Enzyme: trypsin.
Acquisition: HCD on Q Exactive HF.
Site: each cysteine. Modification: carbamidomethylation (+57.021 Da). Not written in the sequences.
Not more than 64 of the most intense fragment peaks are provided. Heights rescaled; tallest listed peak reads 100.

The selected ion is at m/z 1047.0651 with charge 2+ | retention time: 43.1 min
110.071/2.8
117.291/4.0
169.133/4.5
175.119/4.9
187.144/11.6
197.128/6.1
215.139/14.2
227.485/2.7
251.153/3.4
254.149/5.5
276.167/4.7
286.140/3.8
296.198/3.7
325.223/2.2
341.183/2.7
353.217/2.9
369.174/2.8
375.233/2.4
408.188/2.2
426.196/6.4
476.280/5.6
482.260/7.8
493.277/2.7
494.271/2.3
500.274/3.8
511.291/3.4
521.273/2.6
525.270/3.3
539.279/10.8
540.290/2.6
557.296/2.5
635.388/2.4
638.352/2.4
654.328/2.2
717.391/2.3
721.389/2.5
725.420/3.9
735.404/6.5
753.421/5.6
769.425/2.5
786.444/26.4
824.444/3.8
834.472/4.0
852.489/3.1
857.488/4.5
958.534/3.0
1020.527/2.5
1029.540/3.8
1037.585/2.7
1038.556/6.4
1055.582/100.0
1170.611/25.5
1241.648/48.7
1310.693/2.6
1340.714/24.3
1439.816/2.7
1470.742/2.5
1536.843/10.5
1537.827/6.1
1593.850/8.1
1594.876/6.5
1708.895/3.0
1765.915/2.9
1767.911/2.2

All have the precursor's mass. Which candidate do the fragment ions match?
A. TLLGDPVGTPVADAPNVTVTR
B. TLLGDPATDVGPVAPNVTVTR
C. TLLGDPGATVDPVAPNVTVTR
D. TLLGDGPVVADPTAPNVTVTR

D

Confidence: 0.99
Peak annotations: 175.119 = y1, 187.144 = a2, 197.128 = b2-H2O, 215.139 = b2, 254.149 = int(GPV), 276.167 = y2, 286.140 = int(LGD), 296.198 = int(PVV), 353.217 = int(GPVV), 375.233 = y3, 476.280 = y4, 482.260 = b5-H2O, 500.274 = b5, 511.291 = int(PNVTV), 539.279 = b6-H2O, 557.296 = b6, 725.420 = a8, 735.404 = b8-H2O, 753.421 = b8, 769.425 = y7-NH3, 786.444 = y7, 834.472 = b9-H2O, 852.489 = b9, 857.488 = y8, 958.534 = y9, 1020.527 = b11-H2O, 1037.585 = y10-H2O, 1038.556 = b11, 1055.582 = y10, 1170.611 = y11, 1241.648 = y12, 1340.714 = y13, 1536.843 = y15, 1593.850 = y16, 1708.895 = y17, 1765.915 = y18